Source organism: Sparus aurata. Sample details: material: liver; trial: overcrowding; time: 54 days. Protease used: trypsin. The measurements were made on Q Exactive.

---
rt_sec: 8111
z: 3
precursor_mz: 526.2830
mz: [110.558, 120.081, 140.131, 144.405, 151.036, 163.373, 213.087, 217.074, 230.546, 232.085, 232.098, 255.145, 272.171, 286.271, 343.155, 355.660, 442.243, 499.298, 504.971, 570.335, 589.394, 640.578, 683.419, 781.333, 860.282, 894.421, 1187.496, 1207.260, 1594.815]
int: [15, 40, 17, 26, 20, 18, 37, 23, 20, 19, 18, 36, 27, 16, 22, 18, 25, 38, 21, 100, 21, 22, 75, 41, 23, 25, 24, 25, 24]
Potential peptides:
1. DPPDIENILALNPR	90%
Theoretical neutral mass: 1575.8257 Da
Share of listed intensity explained: 45%
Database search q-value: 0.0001
Protein's organism: Sparus aurata
Precursor neutral mass: 1575.827 Da
Order not shown by the fragments: D1-P2, P3-N7, L11-N12, P13-R14
Peak annotations: {"b2": 213.087, "y2-NH3": 255.145, "y2": 272.171, "y4": 499.298, "y5": 570.335, "y6": 683.419, "b7": 781.333, "b8": 894.421}